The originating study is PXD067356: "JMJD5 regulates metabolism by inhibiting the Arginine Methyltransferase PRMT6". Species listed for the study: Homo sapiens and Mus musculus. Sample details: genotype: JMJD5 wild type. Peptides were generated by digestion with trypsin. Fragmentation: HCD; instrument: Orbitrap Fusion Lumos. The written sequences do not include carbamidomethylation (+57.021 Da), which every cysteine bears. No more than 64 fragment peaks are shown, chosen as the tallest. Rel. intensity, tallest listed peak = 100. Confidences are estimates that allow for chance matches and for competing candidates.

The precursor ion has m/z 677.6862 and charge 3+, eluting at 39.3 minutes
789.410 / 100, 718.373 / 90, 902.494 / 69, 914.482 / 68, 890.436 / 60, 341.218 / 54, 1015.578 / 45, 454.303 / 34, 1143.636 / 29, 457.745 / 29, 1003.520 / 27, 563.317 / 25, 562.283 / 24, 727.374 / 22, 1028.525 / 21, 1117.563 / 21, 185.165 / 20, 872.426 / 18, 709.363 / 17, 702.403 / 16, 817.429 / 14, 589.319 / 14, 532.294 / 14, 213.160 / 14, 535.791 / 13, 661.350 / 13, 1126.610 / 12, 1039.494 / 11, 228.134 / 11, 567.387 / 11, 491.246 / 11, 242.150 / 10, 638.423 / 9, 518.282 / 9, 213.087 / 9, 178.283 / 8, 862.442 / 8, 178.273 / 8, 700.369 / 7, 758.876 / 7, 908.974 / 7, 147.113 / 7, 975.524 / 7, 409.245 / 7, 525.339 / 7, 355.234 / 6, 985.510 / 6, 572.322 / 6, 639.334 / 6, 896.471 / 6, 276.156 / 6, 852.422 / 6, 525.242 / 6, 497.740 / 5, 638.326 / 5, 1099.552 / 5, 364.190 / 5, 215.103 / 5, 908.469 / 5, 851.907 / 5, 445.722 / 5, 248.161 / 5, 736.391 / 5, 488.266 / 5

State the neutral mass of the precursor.
2030.037 Da [(m/z − 1.00728) × 3].

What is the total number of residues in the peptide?
It has 17 residues.

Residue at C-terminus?
K = lysine.

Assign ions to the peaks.
y1 = 147.113, y2 = 276.156, y4 = 518.282, y5 = 589.319, y6 = 702.403, y7 = 817.429, y8 = 914.482, y8^2 = 457.745, y9 = 1028.525, b6 = 727.374, b6^2 = 364.190, b7 = 890.436, b7^2 = 445.722, b8 = 1003.520, b9 = 1117.563, y8-H2O = 896.471, y13-NH3^2 = 736.391, b4-H2O = 525.242, b5-H2O = 638.326, b6-H2O = 709.363, b7-H2O = 872.426, b8-H2O = 985.510, b9-H2O = 1099.552, a7 = 862.442, a8 = 975.524, internal PDLALE = 639.334

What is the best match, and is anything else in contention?
- EQERLAYINPDLALEEK (high, 99%)
Likely interfering peptide: IVQLLAGVADQTK [z=2] - b2 = 213.160, y2 = 248.161, b3 = 341.218, b4 = 454.303, y4 = 491.246, y5 = 562.283, b5 = 567.387, b6 = 638.423, y6 = 661.350, y7 = 718.373, y8 = 789.410, y9 = 902.494, y10 = 1015.578, y11 = 1143.636